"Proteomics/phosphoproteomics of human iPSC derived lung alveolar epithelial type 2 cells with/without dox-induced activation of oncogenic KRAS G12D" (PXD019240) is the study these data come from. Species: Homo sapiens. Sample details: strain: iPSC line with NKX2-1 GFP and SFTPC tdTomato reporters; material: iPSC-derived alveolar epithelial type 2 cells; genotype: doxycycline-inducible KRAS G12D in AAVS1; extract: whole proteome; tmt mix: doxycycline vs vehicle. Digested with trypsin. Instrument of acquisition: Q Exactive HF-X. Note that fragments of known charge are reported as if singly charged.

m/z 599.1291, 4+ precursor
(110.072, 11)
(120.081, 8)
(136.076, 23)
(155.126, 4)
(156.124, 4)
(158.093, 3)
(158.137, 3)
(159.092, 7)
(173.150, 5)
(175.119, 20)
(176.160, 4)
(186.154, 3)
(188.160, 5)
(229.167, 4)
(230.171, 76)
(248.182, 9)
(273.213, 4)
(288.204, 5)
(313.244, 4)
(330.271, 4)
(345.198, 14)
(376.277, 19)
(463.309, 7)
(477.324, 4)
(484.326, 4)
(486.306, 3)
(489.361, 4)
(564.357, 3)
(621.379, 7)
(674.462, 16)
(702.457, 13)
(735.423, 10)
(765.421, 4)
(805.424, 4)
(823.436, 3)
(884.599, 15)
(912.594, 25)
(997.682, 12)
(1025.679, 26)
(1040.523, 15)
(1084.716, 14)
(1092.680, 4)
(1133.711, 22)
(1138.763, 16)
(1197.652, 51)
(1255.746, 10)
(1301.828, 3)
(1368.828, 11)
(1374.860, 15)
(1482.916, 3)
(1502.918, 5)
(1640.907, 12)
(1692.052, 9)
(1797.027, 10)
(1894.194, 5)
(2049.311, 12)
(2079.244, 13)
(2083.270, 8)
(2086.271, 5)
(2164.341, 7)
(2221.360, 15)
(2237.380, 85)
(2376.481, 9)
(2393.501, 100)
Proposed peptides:
* [TMT6plex]-DK[TMT6plex]PLIIYK[TMT6plex]NGTSK[TMT6plex], 99%
Modified residues: a TMT 6/10/11-plex tag on the N-terminus, a TMT 6/10/11-plex tag on K2, a TMT 6/10/11-plex tag on K8 and a TMT 6/10/11-plex tag on K13; Formula: C99[13C]16H193N21[15N]4O28; Precursor mass error: +0.3 ppm; Intensity explained: 50%; Source protein: Scinderin (SCIN, Q9Y6U3); Organism: Homo sapiens; Order taken from the database: P3-L4
Fragment matches: {"parent": 2393.501, "cleaved tag": 230.171, "b5": 1025.679, "b4": 912.594, "Imm-Y": 136.076, "y1": 376.277, "a2": 674.462, "b6": 1138.763, "a4": 884.599, "b1": 345.198, "b2": 702.457, "y12": 2049.311, "a5": 997.682, "y8": 1368.828, "y7": 1255.746, "y5": 735.423, "y11": 1692.052, "y2": 463.309, "y4": 621.379, "y6": 1092.680, "y3": 564.357, "b7": 1301.828}